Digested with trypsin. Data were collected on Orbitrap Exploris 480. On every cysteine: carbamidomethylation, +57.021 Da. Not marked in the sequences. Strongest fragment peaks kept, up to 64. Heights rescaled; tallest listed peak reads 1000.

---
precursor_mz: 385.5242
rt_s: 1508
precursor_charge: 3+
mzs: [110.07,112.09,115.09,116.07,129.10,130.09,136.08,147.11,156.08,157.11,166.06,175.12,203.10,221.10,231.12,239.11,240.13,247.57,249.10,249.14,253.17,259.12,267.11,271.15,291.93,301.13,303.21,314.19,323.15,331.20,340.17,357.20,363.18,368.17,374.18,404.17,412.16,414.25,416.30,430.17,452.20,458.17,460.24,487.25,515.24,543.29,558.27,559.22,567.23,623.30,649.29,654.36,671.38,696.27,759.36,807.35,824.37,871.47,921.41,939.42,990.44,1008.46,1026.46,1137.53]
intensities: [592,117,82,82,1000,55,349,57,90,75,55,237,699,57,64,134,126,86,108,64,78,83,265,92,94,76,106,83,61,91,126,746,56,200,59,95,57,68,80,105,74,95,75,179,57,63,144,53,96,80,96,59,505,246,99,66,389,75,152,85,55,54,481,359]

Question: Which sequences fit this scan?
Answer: {"KHEHYEKPS": "very strong, 99%"}

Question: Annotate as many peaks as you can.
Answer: 110.07: imm H | 136.08: imm Y | 203.10: y2 | 249.14: b2-NH3 | 331.20: y3 | 404.17: b6-NH3++ | 412.16: internal EHY-H2O | 430.17: internal EHY | 460.24: y4 | 515.24: b4-NH3 | 558.27: internal HYEK | 559.22: internal EHYE | 567.23: internal HEHY | 623.30: y5 | 807.35: b6-NH3 | 824.37: b6 | 1008.46: y8-H2O | 1026.46: y8

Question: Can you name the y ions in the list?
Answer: y2, y3, y4, y5 and y8.

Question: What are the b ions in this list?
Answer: b6.

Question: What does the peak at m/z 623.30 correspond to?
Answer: You are looking at y5 at m/z 623.30, which corresponds to the last 5 residues (YEKPS), charge 1+.

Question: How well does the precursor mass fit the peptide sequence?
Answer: -0.7 ppm, based on a calculated m/z of 385.5245.